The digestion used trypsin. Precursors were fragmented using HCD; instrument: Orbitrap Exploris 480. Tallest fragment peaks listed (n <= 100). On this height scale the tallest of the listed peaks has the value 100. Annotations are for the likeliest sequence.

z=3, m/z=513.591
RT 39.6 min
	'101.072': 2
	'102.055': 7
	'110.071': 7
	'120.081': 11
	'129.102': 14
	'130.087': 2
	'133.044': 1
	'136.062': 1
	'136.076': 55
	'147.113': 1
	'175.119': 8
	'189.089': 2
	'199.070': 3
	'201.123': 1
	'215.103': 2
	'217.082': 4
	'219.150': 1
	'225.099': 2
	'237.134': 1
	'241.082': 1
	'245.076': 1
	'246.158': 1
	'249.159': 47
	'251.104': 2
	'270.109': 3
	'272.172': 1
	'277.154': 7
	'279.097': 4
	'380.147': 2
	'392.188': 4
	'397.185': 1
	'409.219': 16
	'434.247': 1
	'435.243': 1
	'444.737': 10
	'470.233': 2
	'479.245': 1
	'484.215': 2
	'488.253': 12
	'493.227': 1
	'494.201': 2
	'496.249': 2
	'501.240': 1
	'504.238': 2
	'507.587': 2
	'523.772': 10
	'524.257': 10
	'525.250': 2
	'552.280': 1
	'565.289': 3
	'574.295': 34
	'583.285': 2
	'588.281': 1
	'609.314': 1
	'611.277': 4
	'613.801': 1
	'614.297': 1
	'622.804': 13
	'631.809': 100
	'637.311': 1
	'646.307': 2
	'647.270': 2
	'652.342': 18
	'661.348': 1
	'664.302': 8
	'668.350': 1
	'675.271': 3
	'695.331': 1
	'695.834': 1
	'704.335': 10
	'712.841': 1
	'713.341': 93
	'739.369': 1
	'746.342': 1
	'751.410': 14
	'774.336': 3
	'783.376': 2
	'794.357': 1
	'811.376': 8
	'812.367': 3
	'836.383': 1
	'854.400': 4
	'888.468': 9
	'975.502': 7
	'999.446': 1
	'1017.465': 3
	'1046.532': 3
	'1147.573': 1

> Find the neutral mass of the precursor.
First m/z − 1.00728, then × 3: 1537.751 Da.

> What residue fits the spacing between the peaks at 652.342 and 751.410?
It works out to 99.068, which fits valine (V) (residue mass 99.068).

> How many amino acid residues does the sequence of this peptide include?
Residues: 13.

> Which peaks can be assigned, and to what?
175.119: y1 +R, 246.158: y2 +A, 409.219: y3 +Y, 652.342: y5 +KD, 751.410: y6 +V, 888.468: y7 +H, 444.737: y7(2+), 975.502: y8 +S, 488.253: y8(2+), 1046.532: y9 +A, 523.772: y9(2+), 1147.573: y10 +T, 574.295: y10(2+), 631.809: y11(2+) +D, 713.341: y12(2+) +Y, 277.154: b2 +IY, 493.227: b4 +DT, 479.245: y8-H2O(2+), 565.289: y10-H2O(2+), 622.804: y11-H2O(2+), 704.335: y12-H2O(2+), 249.159: a2, 507.587: precursor-H2O(3+), 189.089: internal-DT-CO, 199.070: internal-DT-H2O, 217.082: internal-DT, 225.099: internal-SH, 237.134: internal-HV, 251.104: internal-YD-CO, 279.097: internal-YD, 380.147: internal-YDT, 397.185: internal-TASH, 110.071: imm(H), 136.076: imm(Y)

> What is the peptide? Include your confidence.
IYDTASHVKDYAR
Conf.: 99%

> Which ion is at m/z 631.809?
m/z 631.809 is labelled y11(2+), which refers to the last 11 residues (DTASHVKDYAR), charge 2+.